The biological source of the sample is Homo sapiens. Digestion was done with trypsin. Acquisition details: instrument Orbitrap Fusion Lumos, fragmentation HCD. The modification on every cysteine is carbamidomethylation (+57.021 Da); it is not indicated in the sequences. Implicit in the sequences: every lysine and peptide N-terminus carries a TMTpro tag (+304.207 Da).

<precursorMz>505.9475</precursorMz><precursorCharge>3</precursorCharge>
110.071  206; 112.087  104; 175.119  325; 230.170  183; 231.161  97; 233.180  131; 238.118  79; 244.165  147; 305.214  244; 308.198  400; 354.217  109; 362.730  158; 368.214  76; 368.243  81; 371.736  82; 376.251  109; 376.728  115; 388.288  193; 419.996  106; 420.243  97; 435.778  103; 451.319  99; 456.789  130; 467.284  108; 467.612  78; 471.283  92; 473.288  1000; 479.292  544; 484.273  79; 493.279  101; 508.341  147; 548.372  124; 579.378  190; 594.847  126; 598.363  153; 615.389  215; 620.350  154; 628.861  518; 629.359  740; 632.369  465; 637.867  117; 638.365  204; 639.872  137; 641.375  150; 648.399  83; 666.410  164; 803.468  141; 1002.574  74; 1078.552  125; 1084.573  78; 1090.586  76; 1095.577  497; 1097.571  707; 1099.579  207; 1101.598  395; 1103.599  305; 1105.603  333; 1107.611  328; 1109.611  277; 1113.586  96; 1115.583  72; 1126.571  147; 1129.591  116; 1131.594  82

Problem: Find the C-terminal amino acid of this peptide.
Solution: Lysine, K.

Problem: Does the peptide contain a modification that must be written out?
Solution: Yes, as follows: phosphorylation on T3.

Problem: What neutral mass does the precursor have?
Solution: That works out to 1514.821 Da: (m/z − 1.00728) × 3.

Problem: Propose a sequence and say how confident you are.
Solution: RAT(+79.97)HSAGK
Est. probability: 0.99

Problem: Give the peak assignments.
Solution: 473.288 [p-H3PO4³⁺], 308.198 [b3-H3PO4²⁺], 305.214 [cleaved tag], 615.389 [b3-H3PO4], 110.071 [H immonium], 579.378 [y3], 666.410 [y4], 508.341 [y2], 803.468 [y5], 376.728 [b4-H3PO4²⁺], 112.087 [R-NH3 immonium], 451.319 [y1], 231.161 [b1²⁺], 420.243 [b5-H3PO4²⁺], 648.399 [y4-H2O], 484.273 [b7-H3PO4²⁺]

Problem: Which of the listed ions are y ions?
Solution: y1, y2, y3, y4 and y5.

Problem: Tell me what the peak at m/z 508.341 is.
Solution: The annotation at m/z 508.341 is y2, which stands for the last 2 residues (GK), charge 1+.

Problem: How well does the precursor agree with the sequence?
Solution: Calculated m/z 505.9478 implies an error of -0.6 ppm.